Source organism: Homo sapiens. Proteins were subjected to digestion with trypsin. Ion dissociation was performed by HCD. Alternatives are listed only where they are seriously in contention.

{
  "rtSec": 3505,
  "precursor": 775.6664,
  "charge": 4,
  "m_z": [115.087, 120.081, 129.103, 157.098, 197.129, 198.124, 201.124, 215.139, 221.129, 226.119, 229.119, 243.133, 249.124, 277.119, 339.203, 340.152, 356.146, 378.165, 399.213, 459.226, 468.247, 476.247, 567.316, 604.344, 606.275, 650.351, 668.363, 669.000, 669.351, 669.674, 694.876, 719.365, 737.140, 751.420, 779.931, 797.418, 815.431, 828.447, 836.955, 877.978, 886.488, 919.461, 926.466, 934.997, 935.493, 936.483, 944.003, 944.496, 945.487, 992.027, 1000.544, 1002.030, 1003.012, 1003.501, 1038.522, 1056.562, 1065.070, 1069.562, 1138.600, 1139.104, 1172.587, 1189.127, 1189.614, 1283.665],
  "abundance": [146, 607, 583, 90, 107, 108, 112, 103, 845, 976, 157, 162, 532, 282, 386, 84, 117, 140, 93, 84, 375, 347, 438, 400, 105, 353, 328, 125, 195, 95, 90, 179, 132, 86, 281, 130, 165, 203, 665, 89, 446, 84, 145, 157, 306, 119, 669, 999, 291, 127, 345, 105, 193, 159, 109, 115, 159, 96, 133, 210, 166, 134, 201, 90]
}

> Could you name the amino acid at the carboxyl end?
K, that is, lysine.

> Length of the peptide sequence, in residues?
A total of 29 residues.

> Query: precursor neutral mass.
Computed: 3098.636 Da. Method: (m/z − 1.00728) × 4.

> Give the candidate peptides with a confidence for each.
{"GVPQIEVTFEIDVNGILRVTAEDKGTGNK": "99%"}

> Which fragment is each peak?
476.25 (y5+), 604.34 (y6+), 719.37 (y7+), 919.46 (y9+), 694.88 (y13++), 751.42 (y14++), 779.93 (y15++), 836.96 (y16++), 886.49 (y17++), 944.00 (y18++), 1000.54 (y19++), 1065.07 (y20++), 1138.60 (y21++), 1189.13 (y22++), 157.10 (b2+), 459.23 (y5-NH3+), 828.45 (y16-NH3++), 877.98 (y17-NH3++), 935.00 (y18-H2O++), 935.49 (y18-NH3++), 992.03 (y19-NH3++), 1056.56 (y20-NH3++), 129.10 (a2+), 339.20 (internal-PQI), 378.17 (internal-TFE), 468.25 (internal-PQIE), 567.32 (internal-PQIEV), 668.36 (internal-PQIEVT), 120.08 (imm. F), 944.50 (y18++ 13C), 1139.10 (y21++ 13C)